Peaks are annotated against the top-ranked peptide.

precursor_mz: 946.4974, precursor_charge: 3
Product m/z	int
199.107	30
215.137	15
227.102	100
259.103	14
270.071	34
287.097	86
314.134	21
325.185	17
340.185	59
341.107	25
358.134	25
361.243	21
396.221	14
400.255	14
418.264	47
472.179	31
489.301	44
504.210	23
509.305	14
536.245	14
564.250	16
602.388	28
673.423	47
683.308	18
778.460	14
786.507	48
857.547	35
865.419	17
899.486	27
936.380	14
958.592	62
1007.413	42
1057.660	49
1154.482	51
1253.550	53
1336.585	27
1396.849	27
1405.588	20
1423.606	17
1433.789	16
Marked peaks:
m/z 227.102: internal-PE
m/z 287.097: b2
m/z 958.592: y10
m/z 340.185: internal-PEI
m/z 1253.550: b11
m/z 1154.482: b10
m/z 1057.660: y11
m/z 786.507: y8
m/z 418.264: y4
m/z 673.423: y7
m/z 489.301: y5
m/z 1007.413: b9
m/z 857.547: y9
m/z 270.071: b2-NH3
m/z 472.179: b4
m/z 199.107: internal-PE-CO
m/z 602.388: y6
m/z 1336.585: b12-H2O
m/z 1396.849: y14
m/z 358.134: b3
m/z 341.107: b3-NH3
m/z 504.210: b9 2+
m/z 314.134: internal-SPE
m/z 361.243: y3
m/z 683.308: internal-PETHAF
m/z 1423.606: b13-H2O
m/z 215.137: internal-TL
m/z 400.255: y4-H2O
m/z 536.245: internal-PETHA
m/z 259.103: a2
m/z 936.380: b8
Potential peptides: {"[Carbamidomethyl]-NDANPETHAFVTSPEIVTALAIAGTLK": 0.50, "ND[Carbamidomethyl]ANPETHAFVTSPEIVTALAIAGTLK": 0.15}
Measured neutral mass: 2836.470 Da

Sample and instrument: Sample conditions: genotype: wild type. Enzyme: trypsin. Peptide fragmentation: HCD.